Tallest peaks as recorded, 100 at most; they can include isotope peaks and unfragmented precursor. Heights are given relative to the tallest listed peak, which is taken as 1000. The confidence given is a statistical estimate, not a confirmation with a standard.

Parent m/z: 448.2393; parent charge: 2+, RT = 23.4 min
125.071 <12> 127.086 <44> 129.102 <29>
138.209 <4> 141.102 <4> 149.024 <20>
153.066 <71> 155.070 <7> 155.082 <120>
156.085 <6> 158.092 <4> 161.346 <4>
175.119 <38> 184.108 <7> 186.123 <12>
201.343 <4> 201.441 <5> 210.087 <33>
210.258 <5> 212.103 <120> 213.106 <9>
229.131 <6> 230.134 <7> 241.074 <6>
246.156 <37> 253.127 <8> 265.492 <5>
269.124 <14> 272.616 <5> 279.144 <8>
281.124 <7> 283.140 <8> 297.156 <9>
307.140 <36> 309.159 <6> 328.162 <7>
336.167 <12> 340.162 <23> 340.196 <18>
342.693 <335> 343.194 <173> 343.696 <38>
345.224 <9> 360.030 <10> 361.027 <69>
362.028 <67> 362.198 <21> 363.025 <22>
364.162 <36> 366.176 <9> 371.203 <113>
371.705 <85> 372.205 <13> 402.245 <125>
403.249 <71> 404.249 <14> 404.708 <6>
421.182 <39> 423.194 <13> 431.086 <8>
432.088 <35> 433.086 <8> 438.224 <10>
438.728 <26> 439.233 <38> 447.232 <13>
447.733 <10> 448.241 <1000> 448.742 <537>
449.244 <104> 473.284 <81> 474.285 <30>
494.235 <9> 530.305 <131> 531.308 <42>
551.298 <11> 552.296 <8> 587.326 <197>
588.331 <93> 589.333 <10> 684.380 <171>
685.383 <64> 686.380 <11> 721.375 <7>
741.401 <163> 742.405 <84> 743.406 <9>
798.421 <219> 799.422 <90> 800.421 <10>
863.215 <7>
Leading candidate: PGGPGGAGVAR
Confidence: very strong, 99%
Mods: none
Formula: C37H62N14O12
Monoisotopic mass: 894.4672 Da
Mass error: -3.5 ppm
Share of listed intensity explained: 86%
Protein: Neurogranin (NRGN, Q92686)
Organism: Homo sapiens
Precursor neutral mass: 894.464 Da
Fragment annotation: 127.086 -> a(2), 155.082 -> b(2), 156.085 -> b(2)+i, 158.092 -> y(1)-NH3, 175.119 -> y(1), 184.108 -> a(3), 212.103 -> b(3), 213.106 -> b(3)+i, 229.131 -> y(2)-NH3, 246.156 -> y(2), 269.124 -> internal GGPG, 283.140 -> internal PGGA, 309.159 -> b(4), 340.162 -> internal PGGAG, 342.693 -> y(8)^2, 343.194 -> y(8)^2+i, 343.696 -> y(8)^2+2i, 345.224 -> y(3), 366.176 -> b(5), 371.203 -> y(9)^2, 371.705 -> y(9)^2+i, 372.205 -> y(9)^2+2i, 402.245 -> y(4), 403.249 -> y(4)+i, 404.249 -> y(4)+2i, 423.194 -> b(6), 439.233 -> precursor-H2O^2, 448.241 -> precursor^2, 448.742 -> precursor^2+i, 449.244 -> precursor^2+2i, 473.284 -> y(5), 474.285 -> y(5)+i, 494.235 -> b(7), 530.305 -> y(6), 531.308 -> y(6)+i, 587.326 -> y(7), 588.331 -> y(7)+i, 589.333 -> y(7)+2i, 684.380 -> y(8), 685.383 -> y(8)+i, 686.380 -> y(8)+2i, 741.401 -> y(9), 742.405 -> y(9)+i, 743.406 -> y(9)+2i, 798.421 -> y(10), 799.422 -> y(10)+i, 800.421 -> y(10)+2i

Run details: Organism: Homo sapiens. For these spectra the fragmentation method was HCD.